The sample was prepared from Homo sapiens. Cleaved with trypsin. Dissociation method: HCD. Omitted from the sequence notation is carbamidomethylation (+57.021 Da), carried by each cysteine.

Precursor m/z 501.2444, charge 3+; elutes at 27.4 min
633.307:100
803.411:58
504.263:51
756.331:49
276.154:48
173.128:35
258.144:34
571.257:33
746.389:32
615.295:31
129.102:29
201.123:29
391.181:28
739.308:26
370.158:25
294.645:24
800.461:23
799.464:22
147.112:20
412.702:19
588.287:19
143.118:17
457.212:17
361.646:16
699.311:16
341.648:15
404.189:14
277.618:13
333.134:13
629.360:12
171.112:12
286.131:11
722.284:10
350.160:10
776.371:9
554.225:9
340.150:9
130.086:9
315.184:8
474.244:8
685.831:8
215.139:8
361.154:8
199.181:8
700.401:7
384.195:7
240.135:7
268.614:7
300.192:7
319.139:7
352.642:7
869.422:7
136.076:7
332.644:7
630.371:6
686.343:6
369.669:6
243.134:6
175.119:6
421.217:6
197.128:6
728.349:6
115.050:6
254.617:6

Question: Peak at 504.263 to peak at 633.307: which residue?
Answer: Subtraction gives 129.044, which matches the residue mass of glutamate (E) (129.043).

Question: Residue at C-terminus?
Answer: That is lysine (K).

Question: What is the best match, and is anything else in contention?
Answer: GGARDNQGLELDEK (prob. 99%)

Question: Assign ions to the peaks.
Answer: 115.050 is b2, 129.102 is y1-H2O, 130.086 is y1-NH3, 143.118 is int(GL-CO), 147.112 is y1, 171.112 is int(GL), 215.139 is int(LE-CO), 243.134 is int(LE), 258.144 is y2-H2O, 276.154 is y2, 277.618 is b6-NH3^2, 286.131 is b6^2, 341.648 is b7-NH3^2, 350.160 is b7^2, 369.669 is b8-H2O^2, 370.158 is b8-NH3^2, 391.181 is y3, 457.212 is b5, 504.263 is y4, 554.225 is b6-NH3, 571.257 is b6, 615.295 is y5-H2O, 633.307 is y5, 685.831 is y12-NH3^2, 699.311 is b7, 739.308 is b8-NH3, 746.389 is y6, 756.331 is b8, 803.411 is y7, 869.422 is b9

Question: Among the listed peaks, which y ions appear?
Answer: y1, y2, y3, y4, y5, y6 and y7.

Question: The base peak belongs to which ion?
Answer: Ion: y5. m/z: 633.307. Corresponds to the last 5 residues (ELDEK), charge 1+.

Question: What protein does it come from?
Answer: UNC5C-like protein (UNC5CL, Q8IV45), residues 504 to 517.